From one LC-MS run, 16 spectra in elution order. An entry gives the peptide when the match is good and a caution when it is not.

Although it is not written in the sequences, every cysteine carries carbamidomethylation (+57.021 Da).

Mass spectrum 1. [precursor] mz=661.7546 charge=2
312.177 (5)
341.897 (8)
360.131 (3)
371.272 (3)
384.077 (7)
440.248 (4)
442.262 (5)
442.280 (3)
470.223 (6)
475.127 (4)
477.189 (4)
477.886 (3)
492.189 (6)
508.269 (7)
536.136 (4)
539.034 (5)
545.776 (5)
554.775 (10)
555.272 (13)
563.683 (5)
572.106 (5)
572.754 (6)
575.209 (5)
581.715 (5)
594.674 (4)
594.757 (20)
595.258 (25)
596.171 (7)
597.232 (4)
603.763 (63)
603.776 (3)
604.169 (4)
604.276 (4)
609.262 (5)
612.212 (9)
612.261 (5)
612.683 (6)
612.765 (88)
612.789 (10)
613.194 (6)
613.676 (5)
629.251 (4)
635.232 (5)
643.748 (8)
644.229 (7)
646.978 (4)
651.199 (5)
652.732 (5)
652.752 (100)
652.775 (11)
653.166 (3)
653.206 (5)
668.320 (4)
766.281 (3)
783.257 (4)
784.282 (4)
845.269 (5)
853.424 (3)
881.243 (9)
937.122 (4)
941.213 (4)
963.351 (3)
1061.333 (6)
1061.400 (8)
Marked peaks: 442.262 y4, 609.262 y5 +S(ph), 470.223 y8++ +SSR, 597.232 y10++ +S(ph)S, 384.077 b3 +ES(ph)S, 881.243 b7, 783.257 b7-H3PO4, 1061.333 b9-H2O, 612.765 prec-H3PO4++, 652.752 prec-H2O++
Sequence: ES(ph)SSSRS(ph)PTPK (0.50); else ESS(ph)SSRS(ph)PTPK (0.25)

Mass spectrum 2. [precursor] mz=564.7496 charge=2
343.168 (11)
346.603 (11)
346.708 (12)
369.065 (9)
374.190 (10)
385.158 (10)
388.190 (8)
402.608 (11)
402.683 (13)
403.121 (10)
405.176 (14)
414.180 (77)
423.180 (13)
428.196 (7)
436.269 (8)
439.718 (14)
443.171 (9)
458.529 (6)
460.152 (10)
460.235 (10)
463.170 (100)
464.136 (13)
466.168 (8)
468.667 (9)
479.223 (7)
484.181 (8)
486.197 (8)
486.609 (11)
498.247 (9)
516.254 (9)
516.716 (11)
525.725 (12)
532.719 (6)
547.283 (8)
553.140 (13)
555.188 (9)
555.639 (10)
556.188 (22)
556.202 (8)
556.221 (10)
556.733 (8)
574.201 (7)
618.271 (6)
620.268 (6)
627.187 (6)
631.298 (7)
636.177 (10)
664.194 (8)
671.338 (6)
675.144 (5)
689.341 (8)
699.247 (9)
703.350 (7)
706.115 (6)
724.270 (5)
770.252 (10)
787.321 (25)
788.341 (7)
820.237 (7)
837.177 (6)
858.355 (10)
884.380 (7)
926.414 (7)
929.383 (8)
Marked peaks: 787.321 y7, 858.355 y8 +A, 929.383 y9 +A, 689.341 y7-H3PO4, 385.158 y7-H2O++
Sequence: GAAAATSSKTPS(ph) (0.40); else GAAAATSSKT(ph)PS (0.25); else GAAAAT(ph)SSKTPS (0.10); else GAAAATSS(ph)KTPS (0.10)
Protein: Leydig cell tumor 10 kDa protein homolog (C19orf53, Q9UNZ5)

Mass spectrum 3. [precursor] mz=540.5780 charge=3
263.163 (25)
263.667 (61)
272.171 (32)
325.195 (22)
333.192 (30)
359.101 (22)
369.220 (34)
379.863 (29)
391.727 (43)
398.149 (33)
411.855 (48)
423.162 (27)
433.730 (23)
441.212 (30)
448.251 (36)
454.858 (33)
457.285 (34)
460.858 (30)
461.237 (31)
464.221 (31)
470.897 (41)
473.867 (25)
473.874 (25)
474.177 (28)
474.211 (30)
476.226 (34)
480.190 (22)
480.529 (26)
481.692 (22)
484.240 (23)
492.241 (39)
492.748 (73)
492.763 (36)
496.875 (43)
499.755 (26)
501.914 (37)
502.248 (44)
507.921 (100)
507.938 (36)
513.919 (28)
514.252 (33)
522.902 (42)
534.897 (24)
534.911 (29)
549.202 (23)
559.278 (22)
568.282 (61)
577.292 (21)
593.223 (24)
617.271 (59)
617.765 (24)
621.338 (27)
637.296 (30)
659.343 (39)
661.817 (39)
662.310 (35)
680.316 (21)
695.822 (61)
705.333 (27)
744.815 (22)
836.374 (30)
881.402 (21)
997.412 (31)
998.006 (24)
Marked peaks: 272.171 y2 +PR, 263.163 y4++ +PR, 617.271 y10++, 473.874 y12+++ +GE, 499.755 y9-H3PO4++, 568.282 y10-H3PO4++, 744.815 y13-H2O++, 997.412 b10-H3PO4, 507.921 prec-H3PO4+++, 534.897 prec-NH3+++, 474.211 y12+++ isotope
Sequence: LSGEHSESST(ph)PRPR (0.25); else LSGEHSES(ph)STPRPR (0.25); else LSGEHS(ph)ESSTPRPR (0.20); else LSGEHSESS(ph)TPRPR (0.15)
Protein: Pogo transposable element with ZNF domain (POGZ, Q7Z3K3)

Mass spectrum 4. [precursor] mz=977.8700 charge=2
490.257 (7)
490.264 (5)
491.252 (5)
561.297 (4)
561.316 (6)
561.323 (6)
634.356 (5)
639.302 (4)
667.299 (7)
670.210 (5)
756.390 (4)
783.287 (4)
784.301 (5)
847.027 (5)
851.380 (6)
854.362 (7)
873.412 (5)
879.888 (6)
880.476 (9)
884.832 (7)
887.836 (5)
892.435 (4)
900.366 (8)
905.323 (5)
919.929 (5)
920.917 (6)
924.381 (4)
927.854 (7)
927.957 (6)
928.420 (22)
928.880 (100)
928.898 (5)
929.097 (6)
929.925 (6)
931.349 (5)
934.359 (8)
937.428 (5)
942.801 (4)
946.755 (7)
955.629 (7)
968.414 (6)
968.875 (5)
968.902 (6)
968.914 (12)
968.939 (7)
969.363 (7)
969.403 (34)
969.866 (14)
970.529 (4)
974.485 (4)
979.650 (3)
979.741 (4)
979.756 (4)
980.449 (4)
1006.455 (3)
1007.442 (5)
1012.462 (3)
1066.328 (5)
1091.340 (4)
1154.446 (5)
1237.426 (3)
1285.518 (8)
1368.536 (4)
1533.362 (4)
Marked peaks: 490.264 y4, 561.297 y5 +A, 1285.518 y11, 670.210 b6, 783.287 b7 +I, 1154.446 y10-H2O, 928.880 prec-H3PO4++, 968.875 prec-H2O++, 969.363 prec-NH3++, 969.866 prec-NH3++ isotope
Sequence: S(ph)KGDSDIS(ph)DEEAAQQSK (0.55); else SKGDS(ph)DIS(ph)DEEAAQQSK (0.30)
Protein: Zinc finger CCCH domain-containing protein 13 (ZC3H13, Q5T200)

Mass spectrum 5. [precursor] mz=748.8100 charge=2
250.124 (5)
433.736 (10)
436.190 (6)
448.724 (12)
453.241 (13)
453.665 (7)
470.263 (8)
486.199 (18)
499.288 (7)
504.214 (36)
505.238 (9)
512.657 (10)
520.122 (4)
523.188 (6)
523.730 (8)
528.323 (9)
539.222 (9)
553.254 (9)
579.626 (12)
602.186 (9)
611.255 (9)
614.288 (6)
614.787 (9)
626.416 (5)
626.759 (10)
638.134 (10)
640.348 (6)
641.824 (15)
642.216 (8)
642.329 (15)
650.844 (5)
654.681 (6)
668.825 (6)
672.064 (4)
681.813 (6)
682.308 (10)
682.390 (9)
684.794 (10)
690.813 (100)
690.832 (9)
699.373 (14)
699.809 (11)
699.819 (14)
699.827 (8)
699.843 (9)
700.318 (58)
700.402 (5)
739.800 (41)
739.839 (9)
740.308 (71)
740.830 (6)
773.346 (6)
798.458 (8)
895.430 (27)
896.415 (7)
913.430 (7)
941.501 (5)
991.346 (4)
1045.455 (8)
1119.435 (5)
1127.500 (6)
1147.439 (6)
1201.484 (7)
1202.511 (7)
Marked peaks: 614.288 y5, 895.430 y8 +PPS, 1119.435 y10 +GS(ph), 602.186 b5, 700.402 y7-H3PO4, 504.214 b5-H3PO4, 626.759 b12-H3PO4++, 699.819 prec-H3PO4++, 739.800 prec-H2O++, 740.308 prec-NH3++
Sequence: EFTGS(ph)PPSS(ph)ATKK (0.30); else EFTGS(ph)PPSSAT(ph)KK (0.20); else EFT(ph)GSPPSS(ph)ATKK (0.15); else EFT(ph)GSPPSSAT(ph)KK (0.10)

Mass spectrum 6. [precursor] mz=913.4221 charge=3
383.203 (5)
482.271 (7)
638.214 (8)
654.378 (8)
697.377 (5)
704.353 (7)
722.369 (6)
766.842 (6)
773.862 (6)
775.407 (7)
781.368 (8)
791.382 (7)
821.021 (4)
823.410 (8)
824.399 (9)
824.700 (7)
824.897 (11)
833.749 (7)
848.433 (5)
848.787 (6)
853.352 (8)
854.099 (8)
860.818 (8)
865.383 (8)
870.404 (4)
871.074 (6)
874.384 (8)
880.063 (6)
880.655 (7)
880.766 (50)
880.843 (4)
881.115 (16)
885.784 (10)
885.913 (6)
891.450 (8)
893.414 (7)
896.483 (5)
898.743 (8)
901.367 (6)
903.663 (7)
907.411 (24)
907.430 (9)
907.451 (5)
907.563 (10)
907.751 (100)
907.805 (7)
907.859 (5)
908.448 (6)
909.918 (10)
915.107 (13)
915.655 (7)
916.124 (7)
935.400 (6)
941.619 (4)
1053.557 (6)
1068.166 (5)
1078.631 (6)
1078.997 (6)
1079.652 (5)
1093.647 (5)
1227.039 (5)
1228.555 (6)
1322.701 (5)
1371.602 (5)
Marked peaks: 722.369 y8, 766.842 y15++, 1227.039 y23++, 870.404 y24+++ +R, 383.203 b3 +ERP, 482.271 b4 +V, 704.353 y8-H2O, 791.382 y9-H2O, 781.368 b13-NH3++, 824.399 b14-H3PO4++, 880.766 prec-H3PO4+++, 907.411 prec-H2O+++, 907.751 prec-NH3+++, 824.897 b14-H3PO4++ isotope
Sequence: ERPVQS(ph)LKTSRDTS(ph)PSSGSAVSSSK (0.15); else ERPVQSLKTSRDTS(ph)PSS(ph)GSAVSSSK (0.10); else ERPVQSLKTS(ph)RDTS(ph)PSSGSAVSSSK (0.05); else ERPVQSLKTSRDT(ph)S(ph)PSSGSAVSSSK (0.05)

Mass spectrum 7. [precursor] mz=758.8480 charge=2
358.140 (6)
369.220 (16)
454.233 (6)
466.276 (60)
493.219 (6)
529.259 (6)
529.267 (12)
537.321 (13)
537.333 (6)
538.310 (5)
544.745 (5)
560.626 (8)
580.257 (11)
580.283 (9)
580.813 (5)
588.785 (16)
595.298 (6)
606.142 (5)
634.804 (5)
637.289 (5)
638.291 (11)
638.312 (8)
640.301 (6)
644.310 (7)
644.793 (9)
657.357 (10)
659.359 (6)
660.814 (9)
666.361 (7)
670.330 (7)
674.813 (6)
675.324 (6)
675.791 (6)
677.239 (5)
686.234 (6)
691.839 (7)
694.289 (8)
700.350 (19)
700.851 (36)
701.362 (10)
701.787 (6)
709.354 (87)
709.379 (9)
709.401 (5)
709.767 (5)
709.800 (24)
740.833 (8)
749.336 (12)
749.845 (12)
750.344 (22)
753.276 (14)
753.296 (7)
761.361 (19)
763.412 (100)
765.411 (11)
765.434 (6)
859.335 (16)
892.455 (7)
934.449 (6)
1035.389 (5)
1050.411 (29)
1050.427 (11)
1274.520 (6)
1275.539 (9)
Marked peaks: 369.220 y3 +PPR, 466.276 y4 +P, 537.321 y5 +A, 666.361 y6 +E, 763.412 y7 +P, 892.455 y8 +E, 1274.520 y11 +S(ph)SQ, 753.276 b6, 1050.411 b9 +PEA, 588.785 y11-H3PO4++, 709.354 prec-H3PO4++, 749.336 prec-H2O++, 749.845 prec-NH3++, 750.344 prec-NH3++ isotope
Sequence: LQS(ph)SQEPEAPPPR selected as M+1 (0.90)
Mods: phosphorylation on S3
Bonds covered: 7 of 12

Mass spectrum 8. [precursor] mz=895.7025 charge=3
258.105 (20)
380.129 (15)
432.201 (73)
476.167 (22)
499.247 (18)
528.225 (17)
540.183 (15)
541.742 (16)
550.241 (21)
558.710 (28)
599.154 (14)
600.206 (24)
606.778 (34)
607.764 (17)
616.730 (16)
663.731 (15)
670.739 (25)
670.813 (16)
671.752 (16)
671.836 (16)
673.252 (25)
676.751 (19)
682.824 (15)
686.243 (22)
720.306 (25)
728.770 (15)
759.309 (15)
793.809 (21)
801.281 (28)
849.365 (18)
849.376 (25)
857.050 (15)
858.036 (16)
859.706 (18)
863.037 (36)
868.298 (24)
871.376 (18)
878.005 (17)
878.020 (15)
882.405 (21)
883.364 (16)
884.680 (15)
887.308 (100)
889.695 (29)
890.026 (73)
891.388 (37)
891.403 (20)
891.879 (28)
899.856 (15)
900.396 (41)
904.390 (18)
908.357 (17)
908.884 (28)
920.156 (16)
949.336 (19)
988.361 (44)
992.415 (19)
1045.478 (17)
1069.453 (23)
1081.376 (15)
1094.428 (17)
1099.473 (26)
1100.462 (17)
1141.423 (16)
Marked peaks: 432.201 y3 +PCR, 686.243 y5 +SS(ph), 887.308 y7 +SN, 988.361 y8 +T, 558.710 y9++ +Q, 673.252 y11++ +DN, 793.809 y13++ +LQ, 499.247 b4, 871.376 b7 +DQE, 1099.473 b9 +NN, 728.770 y12-NH3++, 863.037 prec-H3PO4+++, 889.695 prec-H2O+++, 890.026 prec-NH3+++
Sequence: QLQEDQENNLQDNQTSNSS(ph)PCR (0.45); else QLQEDQENNLQDNQTS(ph)NSSPCR (0.25); else QLQEDQENNLQDNQTSNS(ph)SPCR (0.15)
Protein: PHD finger protein 3 (PHF3, Q92576)

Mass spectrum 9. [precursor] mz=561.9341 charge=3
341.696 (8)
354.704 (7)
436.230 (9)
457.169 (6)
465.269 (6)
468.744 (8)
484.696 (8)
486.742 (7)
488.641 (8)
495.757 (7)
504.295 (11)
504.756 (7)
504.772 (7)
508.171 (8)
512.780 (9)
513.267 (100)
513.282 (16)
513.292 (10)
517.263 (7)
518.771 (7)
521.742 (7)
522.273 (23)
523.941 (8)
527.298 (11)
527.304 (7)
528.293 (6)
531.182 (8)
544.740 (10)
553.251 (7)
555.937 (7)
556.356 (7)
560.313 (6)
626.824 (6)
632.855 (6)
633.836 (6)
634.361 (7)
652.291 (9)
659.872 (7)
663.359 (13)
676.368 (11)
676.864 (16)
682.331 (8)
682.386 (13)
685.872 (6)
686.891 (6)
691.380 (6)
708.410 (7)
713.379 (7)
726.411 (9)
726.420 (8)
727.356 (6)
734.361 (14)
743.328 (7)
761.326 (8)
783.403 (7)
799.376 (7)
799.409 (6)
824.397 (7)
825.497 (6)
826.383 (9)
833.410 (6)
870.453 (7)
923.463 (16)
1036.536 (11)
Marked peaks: 556.356 y5, 824.397 y7 +TS(ph), 923.463 y8 +V, 1036.536 y9 +L, 518.771 y9++, 626.824 y11++ +ES, 734.361 y13++ +SQ, 761.326 b7, 726.411 y7-H3PO4, 825.497 y8-H3PO4, 682.331 y12-NH3++, 743.328 b7-H2O, 555.937 prec-H2O+++
Sequence: SESQESLVTS(ph)PSKPK (0.75); else SESQESLVT(ph)SPSKPK (0.05); else SESQESLVTSPS(ph)KPK (0.05)
Protein: Putative Polycomb group protein ASXL2 (ASXL2, Q76L83)

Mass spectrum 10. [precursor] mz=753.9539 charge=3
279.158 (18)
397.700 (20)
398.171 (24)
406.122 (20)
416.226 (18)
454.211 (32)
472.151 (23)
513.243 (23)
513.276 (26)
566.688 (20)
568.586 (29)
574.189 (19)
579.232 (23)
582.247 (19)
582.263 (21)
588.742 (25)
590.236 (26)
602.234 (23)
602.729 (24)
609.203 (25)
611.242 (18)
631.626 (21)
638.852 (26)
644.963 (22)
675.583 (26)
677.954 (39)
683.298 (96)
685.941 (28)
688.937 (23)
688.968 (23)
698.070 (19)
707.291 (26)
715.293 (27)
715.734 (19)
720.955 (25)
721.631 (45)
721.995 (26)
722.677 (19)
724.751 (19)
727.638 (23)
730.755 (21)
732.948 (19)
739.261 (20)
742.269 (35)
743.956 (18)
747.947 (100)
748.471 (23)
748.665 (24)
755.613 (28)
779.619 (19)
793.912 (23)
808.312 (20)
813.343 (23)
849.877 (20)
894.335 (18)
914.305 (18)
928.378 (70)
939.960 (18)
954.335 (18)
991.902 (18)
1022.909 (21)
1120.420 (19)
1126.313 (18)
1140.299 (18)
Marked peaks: 416.226 y4, 513.276 y5 +P, 742.269 b13++, 579.232 y11-H2O++, 747.947 prec-H2O+++
Sequence: S(ph)HTPSFTSCSSSHS(ph)PPGPSR (0.15); else SHTPSFTSCSS(ph)SHS(ph)PPGPSR (0.10); else SHTPSFTSCSSS(ph)HS(ph)PPGPSR (0.10); else SHTPSFTSCS(ph)SSHS(ph)PPGPSR (0.05)

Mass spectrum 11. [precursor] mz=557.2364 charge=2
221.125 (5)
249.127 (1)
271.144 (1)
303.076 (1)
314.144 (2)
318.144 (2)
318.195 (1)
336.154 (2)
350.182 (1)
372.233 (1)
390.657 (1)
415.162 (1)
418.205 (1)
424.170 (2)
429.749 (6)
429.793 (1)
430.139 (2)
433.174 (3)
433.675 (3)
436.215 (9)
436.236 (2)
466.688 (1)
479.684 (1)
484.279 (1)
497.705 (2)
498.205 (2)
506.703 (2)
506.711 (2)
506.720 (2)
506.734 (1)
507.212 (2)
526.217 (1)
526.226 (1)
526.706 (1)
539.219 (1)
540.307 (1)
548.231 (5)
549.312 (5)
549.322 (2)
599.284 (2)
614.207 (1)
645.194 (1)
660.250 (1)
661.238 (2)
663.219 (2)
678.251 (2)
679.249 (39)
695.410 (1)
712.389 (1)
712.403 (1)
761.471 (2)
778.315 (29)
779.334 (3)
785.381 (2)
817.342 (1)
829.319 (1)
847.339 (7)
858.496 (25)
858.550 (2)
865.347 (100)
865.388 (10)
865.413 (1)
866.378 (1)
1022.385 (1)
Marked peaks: 436.215 y4, 679.249 y5 +Y(ph), 778.315 y6 +V, 865.347 y7 +S, 433.174 y7++, 506.711 y8++ +F, 249.127 b2 +TF, 336.154 b3 +S, 678.251 b5 +VY(ph), 418.205 y4-H2O, 661.238 y5-H2O, 847.339 y7-H2O, 424.170 y7-H2O++, 497.705 y8-H2O++, 498.205 y8-NH3++, 318.144 b3-H2O, 660.250 b5-H2O, 221.125 a2, 548.231 prec-H2O++, 430.139 int(SVY(ph))
Sequence: TFSVY(ph)SSSR (0.99)
Mods: phosphorylation on Y5
Bonds covered: 5 of 8
Protein: Vacuolar protein sorting-associated protein 51 homolog (VPS51, Q9UID3)

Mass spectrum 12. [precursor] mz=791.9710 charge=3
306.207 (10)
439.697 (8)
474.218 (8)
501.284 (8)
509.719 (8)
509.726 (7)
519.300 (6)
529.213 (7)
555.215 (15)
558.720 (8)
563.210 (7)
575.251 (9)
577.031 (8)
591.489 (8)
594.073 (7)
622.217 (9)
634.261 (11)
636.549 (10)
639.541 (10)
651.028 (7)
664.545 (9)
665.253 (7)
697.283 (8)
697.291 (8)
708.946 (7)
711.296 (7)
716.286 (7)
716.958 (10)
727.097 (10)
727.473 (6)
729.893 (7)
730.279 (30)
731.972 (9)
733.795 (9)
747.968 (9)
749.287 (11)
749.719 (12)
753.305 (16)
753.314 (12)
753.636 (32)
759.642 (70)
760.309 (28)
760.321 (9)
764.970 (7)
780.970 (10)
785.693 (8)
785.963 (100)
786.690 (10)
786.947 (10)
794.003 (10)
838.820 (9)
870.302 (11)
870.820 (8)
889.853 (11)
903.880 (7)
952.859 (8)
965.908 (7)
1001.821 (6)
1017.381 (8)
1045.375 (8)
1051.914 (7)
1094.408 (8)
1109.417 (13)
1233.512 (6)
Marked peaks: 519.300 y4, 439.697 y7++ +DED, 1045.375 y8 +S(ph), 558.720 y9++ +A, 952.859 y15++, 1017.381 y16++ +E, 1094.408 y18++ +PG, 665.253 b12++, 1001.821 b17++, 501.284 y4-H2O, 474.218 y8-H3PO4++, 509.726 y9-H3PO4++, 575.251 y10-H3PO4++, 697.283 y12-H3PO4++, 903.880 y15-H3PO4++, 1109.417 b10-H2O, 555.215 b10-H2O++, 785.963 prec-H2O+++, 697.291 int(PGEEHF)
Sequence: EGPGEEHFEDMAS(ph)DEDM(ox)KPK (0.99)
Mods: phosphorylation on S13 and oxidation on M17
Bonds covered: 8 of 19
Protein: AT-rich interactive domain-containing protein 3A (ARID3A, Q99856)

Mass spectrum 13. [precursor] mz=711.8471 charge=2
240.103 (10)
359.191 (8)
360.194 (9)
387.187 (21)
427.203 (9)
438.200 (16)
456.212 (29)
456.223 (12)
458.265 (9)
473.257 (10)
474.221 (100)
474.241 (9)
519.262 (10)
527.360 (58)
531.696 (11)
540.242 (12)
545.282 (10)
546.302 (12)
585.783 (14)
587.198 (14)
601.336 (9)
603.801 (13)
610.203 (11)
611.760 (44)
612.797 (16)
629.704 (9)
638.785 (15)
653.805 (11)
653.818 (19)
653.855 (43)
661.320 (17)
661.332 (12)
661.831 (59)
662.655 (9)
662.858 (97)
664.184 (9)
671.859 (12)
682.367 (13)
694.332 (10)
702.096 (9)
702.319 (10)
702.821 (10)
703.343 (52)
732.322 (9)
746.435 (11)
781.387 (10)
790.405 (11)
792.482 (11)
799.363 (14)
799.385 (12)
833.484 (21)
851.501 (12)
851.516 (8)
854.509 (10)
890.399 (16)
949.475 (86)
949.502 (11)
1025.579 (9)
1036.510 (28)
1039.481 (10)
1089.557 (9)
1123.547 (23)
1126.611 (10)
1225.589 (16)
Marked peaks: 527.360 y5, 781.387 y7 +SS(ph), 949.475 y9 +PA, 1036.510 y10 +S, 1123.547 y11 +S, 612.797 y12++ +T, 661.320 y13++ +P, 387.187 b4, 474.221 b5 +S, 851.501 y9-H3PO4, 1025.579 y11-H3PO4, 1126.611 y12-H3PO4, 603.801 y12-H2O++, 456.212 b5-H2O, 359.191 a4, 662.858 prec-H3PO4++, 703.343 prec-NH3++
Sequence: TPTSSPASS(ph)PLVAK (0.70); else TPTSSPAS(ph)SPLVAK (0.25)
Protein: Ribosomal RNA processing protein 1 homolog B (RRP1B, Q14684)

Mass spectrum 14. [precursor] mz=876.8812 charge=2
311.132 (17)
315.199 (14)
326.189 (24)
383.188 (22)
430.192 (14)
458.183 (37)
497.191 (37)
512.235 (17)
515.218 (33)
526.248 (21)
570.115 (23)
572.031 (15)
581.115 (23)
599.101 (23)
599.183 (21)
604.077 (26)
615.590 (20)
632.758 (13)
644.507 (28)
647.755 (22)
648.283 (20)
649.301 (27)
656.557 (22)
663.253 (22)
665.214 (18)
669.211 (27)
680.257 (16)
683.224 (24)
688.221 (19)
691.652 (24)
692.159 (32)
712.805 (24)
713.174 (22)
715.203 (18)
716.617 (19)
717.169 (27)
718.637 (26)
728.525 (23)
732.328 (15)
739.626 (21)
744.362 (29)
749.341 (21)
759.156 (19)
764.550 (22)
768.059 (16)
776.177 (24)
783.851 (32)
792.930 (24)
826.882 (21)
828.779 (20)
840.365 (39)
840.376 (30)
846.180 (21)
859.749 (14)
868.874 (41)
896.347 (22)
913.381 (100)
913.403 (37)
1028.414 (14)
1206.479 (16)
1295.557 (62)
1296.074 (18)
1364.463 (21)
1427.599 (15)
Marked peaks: 315.199 y3 +PAK, 913.381 y8, 1028.414 y9 +D, 1295.557 y12 +GPL, 648.283 y12++, 712.805 y13++ +E, 783.851 y15++ +AA, 458.183 b5, 515.218 b6 +G, 840.376 b9 +PLD, 896.347 y8-NH3, 311.132 b4-H2O, 497.191 b6-H2O, 430.192 a5, 599.183 int(PSGY(ph)N)
Sequence: EGAAEGPLDPSGY(ph)NPAK (0.85)
Mods: phosphorylation on Y13
Bonds covered: 7 of 16
Protein: DNA ligase 1 (LIG1, P18858)

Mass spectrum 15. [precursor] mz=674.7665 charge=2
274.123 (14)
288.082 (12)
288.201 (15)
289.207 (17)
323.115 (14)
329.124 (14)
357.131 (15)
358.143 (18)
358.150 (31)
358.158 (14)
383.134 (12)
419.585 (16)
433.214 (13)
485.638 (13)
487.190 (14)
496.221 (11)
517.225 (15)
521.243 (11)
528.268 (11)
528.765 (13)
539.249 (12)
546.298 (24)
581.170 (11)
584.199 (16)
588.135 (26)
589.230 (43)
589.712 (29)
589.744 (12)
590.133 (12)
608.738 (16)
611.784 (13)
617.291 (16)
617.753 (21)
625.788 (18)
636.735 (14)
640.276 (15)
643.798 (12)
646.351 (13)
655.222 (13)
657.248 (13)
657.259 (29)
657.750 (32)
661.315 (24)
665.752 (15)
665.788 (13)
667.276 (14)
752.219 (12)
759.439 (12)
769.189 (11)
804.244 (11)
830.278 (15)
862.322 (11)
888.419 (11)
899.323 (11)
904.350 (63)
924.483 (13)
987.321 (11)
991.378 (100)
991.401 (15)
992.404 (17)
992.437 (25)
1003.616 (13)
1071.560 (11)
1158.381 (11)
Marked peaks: 546.298 y4, 661.315 y5 +D, 904.350 y6 +Y(ph), 991.378 y7 +S, 589.230 y8++ +W, 617.753 y9++ +G, 358.150 b3 +NGW, 528.268 y4-H2O, 487.190 y7-H2O++, 608.738 y9-H2O++, 665.752 prec-H2O++, 358.158 int(DIE)
Sequence: NGWSY(ph)DIEER (0.99)
Mods: phosphorylation on Y5
Bonds covered: 6 of 9
Protein: NADH dehydrogenase [ubiquinone] iron-sulfur protein 4, mitochondrial (NDUFS4, O43181)

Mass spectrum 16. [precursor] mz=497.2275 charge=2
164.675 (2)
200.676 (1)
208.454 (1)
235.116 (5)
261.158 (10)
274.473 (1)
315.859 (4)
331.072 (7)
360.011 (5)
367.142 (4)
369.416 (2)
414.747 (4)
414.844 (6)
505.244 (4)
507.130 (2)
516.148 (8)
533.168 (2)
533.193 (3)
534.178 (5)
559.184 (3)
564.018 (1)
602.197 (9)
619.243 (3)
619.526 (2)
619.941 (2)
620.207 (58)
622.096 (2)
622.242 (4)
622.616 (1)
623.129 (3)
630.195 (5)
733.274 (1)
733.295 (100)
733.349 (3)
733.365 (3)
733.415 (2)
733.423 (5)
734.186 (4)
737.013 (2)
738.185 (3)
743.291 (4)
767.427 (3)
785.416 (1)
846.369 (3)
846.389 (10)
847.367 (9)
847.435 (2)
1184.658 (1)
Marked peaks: 533.168 y3 +Y(ph)DR, 620.207 y4 +S, 733.295 y5 +I, 367.142 y5++, 846.369 y6 +L, 261.158 b2 +FL, 516.148 y3-NH3, 602.197 y4-H2O
Sequence: FLISY(ph)DR (0.98)
Mods: phosphorylation on Y5
Bonds covered: 4 of 6
Protein: Phosphatidylinositol 5-phosphate 4-kinase type-2 gamma (PIP4K2C, Q8TBX8)

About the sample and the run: The sample analysed here came from Homo sapiens. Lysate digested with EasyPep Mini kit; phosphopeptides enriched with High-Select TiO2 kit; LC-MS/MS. Sample conditions: strain: HEK293T; material: cell lysate; extract: TiO2 phosphopeptide enrichment. Proteolytic enzyme: trypsin.